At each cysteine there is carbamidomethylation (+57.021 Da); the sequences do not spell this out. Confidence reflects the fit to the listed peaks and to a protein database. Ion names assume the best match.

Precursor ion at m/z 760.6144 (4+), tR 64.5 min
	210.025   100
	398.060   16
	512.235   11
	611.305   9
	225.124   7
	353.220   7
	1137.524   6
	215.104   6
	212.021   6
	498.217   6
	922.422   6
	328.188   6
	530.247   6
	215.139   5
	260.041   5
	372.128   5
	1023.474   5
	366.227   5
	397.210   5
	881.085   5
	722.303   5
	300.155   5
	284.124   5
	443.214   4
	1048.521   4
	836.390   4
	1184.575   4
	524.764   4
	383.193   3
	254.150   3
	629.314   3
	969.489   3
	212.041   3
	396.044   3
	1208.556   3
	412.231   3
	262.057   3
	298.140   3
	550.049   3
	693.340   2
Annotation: y3 at 498.217, y5 at 722.303, y7 at 922.422, y8 at 1023.474, y8^2 at 512.235, y9 at 1137.524, y10 at 1208.556, y15^2 at 836.390, b3 at 300.155, b2-18 at 225.124, a2 at 215.139, int(GVP) at 254.150, int(PIVMHD) at 693.340
Potential peptides: {"ELGVPIVMHDYLTGGFTANTSLSHYCR as its M+1 isotope": "55%", "another sequence or form": "45%"}
Measured neutral mass: 3038.428 Da (M+1 peak)

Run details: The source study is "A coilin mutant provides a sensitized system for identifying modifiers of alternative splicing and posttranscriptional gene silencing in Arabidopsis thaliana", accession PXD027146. Origin (species): Arabidopsis thaliana. Sample details: strain: Col-0; material: seedlings; time: 2 weeks old. Digestion was done with trypsin. Spectra from Q Exactive, fragmentation method HCD.